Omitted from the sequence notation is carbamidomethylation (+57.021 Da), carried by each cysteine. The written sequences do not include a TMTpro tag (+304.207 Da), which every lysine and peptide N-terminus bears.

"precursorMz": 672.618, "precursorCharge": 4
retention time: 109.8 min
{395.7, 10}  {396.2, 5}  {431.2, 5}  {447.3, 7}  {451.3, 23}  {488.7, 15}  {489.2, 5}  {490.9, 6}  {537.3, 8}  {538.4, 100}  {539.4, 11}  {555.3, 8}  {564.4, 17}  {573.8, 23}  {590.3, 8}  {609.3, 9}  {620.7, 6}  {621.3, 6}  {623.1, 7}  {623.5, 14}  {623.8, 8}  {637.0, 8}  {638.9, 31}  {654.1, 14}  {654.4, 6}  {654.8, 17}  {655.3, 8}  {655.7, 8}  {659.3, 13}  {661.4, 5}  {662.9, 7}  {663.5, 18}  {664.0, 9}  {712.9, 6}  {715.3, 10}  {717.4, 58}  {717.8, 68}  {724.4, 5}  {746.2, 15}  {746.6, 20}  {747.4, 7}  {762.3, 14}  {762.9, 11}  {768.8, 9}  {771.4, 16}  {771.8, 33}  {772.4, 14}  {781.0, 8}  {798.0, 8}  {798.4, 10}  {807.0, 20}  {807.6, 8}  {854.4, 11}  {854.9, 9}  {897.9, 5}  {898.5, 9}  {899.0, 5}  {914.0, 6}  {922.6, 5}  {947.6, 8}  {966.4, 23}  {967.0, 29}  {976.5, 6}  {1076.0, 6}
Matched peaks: 451.3 y(1)+ +K | 538.4 y(2)+ +S | 609.3 y(3)+ +A | 447.3 y(5)++ +HF | 490.9 y(6)++ +S | 564.4 y(7)++ +F | 771.4 y(11)++ | 807.0 y(12)++ +A | 914.0 y(14)++ +DV | 590.3 b(3)+ +DVA | 661.4 b(4)+ +A | 976.5 b(7)+ +EAD | 623.5 b(10)++ +VAV | 724.4 b(12)++ +TT | 781.0 b(13)++ +L | 854.4 b(14)++ +F | 898.5 b(15)++ +S | 966.4 b(16)++ +H | 715.3 b(12)-H2O++ | 539.4 y(2)+ M+1
First choice: DVAAEADVAVTTLFSHFASK (confident)
PTMs: only the fixed ones
Chemical formula: C109[13C]14H193N25[15N]4O37
Share of listed intensity explained: 35%
Backbone bonds with an ion: 15 of 19
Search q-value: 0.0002
Species: Streptomyces formicae
Order taken from the database: D1-A3, E5-A6

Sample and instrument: Sample: Streptomyces formicae. Recorded for this sample: material: whole-cell biomass; medium: SFM agar; time: 5 days growth. Digestion protease: trypsin. Fragmentation was carried out by CID, with Orbitrap Eclipse as the instrument. Fragment tolerance: 0.5 m/z.